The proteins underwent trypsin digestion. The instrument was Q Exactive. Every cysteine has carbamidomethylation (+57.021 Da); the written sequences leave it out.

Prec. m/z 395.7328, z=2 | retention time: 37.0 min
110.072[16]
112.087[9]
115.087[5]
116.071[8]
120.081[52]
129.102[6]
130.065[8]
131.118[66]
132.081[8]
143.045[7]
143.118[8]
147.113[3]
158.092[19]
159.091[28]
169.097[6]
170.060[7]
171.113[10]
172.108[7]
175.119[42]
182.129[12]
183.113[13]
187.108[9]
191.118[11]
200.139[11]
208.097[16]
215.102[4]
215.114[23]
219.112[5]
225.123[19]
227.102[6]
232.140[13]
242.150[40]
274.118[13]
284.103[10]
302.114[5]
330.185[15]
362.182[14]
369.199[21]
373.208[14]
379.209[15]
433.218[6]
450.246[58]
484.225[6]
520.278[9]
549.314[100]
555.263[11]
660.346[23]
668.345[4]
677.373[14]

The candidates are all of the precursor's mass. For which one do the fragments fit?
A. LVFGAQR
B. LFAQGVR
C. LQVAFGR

LQVAFGR, candidate C.

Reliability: 99%
Identified fragments:
112.087,immonium R-NH3
120.081,immonium F
143.118,int(VA-CO)
158.092,y1-NH3
171.113,int(VA)
175.119,y1
191.118,int(AF-CO)
215.114,y2-NH3
219.112,int(AF)
225.123,b2-NH3
232.140,y2
242.150,b2
362.182,y3-NH3
379.209,y3
433.218,y4-NH3
450.246,y4
549.314,y5
660.346,y6-NH3
677.373,y6